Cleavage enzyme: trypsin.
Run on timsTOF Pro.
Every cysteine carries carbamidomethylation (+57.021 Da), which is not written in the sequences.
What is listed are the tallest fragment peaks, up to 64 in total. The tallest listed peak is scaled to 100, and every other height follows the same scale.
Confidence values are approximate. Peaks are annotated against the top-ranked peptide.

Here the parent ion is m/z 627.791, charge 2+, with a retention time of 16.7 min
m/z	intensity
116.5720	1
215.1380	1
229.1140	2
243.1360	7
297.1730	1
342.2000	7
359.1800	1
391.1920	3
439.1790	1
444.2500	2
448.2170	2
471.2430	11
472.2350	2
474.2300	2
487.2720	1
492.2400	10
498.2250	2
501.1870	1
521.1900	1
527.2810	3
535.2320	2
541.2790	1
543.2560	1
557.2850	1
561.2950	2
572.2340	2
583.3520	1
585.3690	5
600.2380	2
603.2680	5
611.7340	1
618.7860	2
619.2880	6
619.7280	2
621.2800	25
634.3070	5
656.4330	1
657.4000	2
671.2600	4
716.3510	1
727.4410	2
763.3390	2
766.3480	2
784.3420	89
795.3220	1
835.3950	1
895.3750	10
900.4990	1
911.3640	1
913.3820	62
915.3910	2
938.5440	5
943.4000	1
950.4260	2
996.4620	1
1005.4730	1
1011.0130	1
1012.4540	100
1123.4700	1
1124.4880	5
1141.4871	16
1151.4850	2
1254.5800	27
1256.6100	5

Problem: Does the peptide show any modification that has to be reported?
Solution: No modifications to list.

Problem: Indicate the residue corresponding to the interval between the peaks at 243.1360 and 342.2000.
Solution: A residue mass of 99.0684, that of valine (V), matches the observed gap of 99.0640.

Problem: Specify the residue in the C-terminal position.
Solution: R, arginine.

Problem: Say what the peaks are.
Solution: 215.1380 = a2 | 243.1360 = b2 | 342.2000 = b3 | 391.1920 = y3 | 471.2430 = b4 | 474.2300 = y4-H2O | 492.2400 = y4 | 603.2680 = y5-H2O | 618.7860 = precursor-H2O++ | 619.2880 = precursor-NH3++ | 621.2800 = y5 | 634.3070 = b5 | 763.3390 = b6 | 784.3420 = y6 | 895.3750 = y7-H2O | 913.3820 = y7 | 1012.4540 = y8 | 1123.4700 = y9-H2O | 1141.4871 = y9 | 1254.5800 = precursor

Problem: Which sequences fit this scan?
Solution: LEVEYETESR [99%]

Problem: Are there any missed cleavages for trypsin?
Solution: Zero.